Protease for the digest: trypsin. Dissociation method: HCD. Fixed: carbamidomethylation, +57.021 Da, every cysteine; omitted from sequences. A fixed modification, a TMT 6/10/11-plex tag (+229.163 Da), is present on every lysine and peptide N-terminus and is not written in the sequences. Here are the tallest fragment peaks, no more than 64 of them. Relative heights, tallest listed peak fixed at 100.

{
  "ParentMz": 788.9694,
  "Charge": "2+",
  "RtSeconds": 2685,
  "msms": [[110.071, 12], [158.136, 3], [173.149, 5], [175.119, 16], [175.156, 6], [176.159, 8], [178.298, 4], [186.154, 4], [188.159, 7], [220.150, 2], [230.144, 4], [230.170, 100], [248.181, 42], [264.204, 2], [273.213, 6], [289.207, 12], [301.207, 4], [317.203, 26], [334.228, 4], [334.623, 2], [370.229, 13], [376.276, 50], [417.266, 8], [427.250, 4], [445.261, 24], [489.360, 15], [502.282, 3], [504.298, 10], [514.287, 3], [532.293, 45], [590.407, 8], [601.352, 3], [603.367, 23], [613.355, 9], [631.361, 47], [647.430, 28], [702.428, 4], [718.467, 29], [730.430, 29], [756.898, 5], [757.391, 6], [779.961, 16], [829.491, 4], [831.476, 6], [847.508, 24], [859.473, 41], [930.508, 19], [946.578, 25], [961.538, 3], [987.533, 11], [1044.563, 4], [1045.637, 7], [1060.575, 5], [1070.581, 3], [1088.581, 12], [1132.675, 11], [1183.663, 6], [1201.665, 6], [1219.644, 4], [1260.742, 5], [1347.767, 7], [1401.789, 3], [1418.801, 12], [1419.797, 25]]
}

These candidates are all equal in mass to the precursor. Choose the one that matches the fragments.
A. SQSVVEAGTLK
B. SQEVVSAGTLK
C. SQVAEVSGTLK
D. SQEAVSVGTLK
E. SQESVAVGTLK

A.

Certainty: 0.99
Fragment assignments:
230.17 tag ion
289.21 a1+
317.20 b1+
376.28 y1+
417.27 a2+
427.25 b2-H2O+
445.26 b2+
489.36 y2+
504.30 a3+
514.29 b3-H2O+
532.29 b3+
590.41 y3+
603.37 a4+
613.36 b4-H2O+
631.36 b4+
647.43 y4+
718.47 y5+
730.43 b5+
779.96 prec-H2O++
829.49 y6-H2O+
831.48 a6+
847.51 y6+
859.47 b6+
930.51 b7+
946.58 y7+
987.53 b8+
1045.64 y8+
1088.58 b9+
1132.68 y9+
1183.66 b10-H2O+
1201.67 b10+
1260.74 y10+